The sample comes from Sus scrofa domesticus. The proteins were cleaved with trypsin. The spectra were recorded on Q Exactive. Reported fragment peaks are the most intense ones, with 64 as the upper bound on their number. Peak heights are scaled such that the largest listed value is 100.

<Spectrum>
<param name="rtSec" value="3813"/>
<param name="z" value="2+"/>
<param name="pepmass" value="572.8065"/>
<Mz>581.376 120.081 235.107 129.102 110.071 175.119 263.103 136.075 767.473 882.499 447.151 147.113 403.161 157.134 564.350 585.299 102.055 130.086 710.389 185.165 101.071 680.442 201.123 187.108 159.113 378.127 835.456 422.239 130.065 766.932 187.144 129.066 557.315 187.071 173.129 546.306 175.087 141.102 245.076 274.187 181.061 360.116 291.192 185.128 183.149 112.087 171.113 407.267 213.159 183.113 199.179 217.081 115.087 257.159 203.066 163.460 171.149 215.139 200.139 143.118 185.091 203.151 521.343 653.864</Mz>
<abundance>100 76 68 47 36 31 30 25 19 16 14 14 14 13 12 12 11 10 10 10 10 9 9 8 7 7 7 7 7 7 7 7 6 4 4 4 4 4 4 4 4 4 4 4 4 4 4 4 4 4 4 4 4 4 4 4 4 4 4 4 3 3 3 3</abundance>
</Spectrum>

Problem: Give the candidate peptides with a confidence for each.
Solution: DFDSVPPIVR [near certain]

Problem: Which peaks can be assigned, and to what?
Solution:
112.087  Imm-R-NH3
120.081  Imm-F
159.113  internal-SV-CO
175.119  y1
185.165  internal-IV-CO
187.108  internal-SV
203.066  internal-DS
213.159  internal-IV
235.107  a2
257.159  y2-NH3
263.103  b2
274.187  y2
291.192  y5²⁺
360.116  b3-H2O
378.127  b3
407.267  internal-VPPI
447.151  b4-H2O
564.350  y5-NH3
581.376  y5
680.442  y6
767.473  y7
882.499  y8

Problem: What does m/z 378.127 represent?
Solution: The m/z 378.127 peak is b3, meaning the first 3 residues (DFD), charge 1+.

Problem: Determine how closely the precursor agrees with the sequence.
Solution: The computed m/z is 572.8035; the error is therefore +5.3 ppm.

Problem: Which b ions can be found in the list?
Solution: b2 and b3.